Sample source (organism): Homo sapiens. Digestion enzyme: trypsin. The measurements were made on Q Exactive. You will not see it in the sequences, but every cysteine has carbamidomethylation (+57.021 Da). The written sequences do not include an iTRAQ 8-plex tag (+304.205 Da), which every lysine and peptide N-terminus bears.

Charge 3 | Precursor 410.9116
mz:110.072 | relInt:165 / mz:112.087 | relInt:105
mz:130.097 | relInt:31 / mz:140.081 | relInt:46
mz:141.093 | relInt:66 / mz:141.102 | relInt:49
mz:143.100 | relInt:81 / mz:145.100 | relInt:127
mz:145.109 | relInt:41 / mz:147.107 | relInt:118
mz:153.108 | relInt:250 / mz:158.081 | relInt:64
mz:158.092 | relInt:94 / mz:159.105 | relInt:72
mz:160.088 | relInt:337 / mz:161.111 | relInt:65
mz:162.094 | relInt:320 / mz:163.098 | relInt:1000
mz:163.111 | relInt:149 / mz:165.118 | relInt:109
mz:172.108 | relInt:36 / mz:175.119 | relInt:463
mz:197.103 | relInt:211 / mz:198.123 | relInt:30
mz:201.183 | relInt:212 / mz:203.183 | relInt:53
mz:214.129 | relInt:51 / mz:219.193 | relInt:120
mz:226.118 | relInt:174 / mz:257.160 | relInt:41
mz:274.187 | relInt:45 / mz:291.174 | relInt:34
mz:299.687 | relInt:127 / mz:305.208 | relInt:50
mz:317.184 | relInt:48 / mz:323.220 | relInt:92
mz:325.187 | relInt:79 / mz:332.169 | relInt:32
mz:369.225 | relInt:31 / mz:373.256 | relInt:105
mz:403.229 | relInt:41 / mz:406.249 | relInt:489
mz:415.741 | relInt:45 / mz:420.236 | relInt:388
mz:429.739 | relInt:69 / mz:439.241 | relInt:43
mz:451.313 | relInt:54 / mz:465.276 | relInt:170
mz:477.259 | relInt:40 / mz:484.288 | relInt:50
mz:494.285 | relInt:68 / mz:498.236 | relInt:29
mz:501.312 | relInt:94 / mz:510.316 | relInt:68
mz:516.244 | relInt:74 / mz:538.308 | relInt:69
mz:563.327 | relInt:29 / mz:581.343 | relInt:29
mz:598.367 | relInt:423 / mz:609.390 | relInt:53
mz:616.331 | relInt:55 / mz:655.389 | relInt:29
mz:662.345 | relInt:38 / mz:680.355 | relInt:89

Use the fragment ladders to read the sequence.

With m/z 410.9116 and charge 3+, the precursor has a neutral mass of 1229.713 Da.

The y series is read from the C-terminus and starts from water plus a proton (19.018):
y1 175.119: +156.101 = R
y2 274.187: +99.068 = V
y3 373.256: +99.069 = V
y4 501.312: +128.056 = Q
y5 598.367: +97.055 = P
From the final y ion to the full peptide (MH+): 632.35 = a stretch that the mass alone does not identify

b ions: N-terminus first, starting mass one proton (1.007):
b1 420.236: +419.229 = D with the terminal +304.21
b2 477.259: +57.023 = G

Between the cleavages of b 477.259 and y 598.367, by the precursor mass: 156.10 = R

DGRPQVVR is the matched peptide, and its calculated mass is 1229.715 Da.

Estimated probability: 0.99
Annotation: 112.087 is immonium R-17, 158.092 is y1-17, 175.119 is y1, 257.160 is y2-17, 274.187 is y2, 291.174 is y5-17^2+, 299.687 is y5^2+, 317.184 is b3^2+, 325.187 is PQV internal, 369.225 is y6-17^2+, 373.256 is y3, 406.249 is y7^2+, 420.236 is b1, 429.739 is b5^2+, 439.241 is GRPQ internal, 477.259 is b2, 484.288 is y4-17, 501.312 is y4, 581.343 is y5-17, 598.367 is y5, 616.331 is b3-17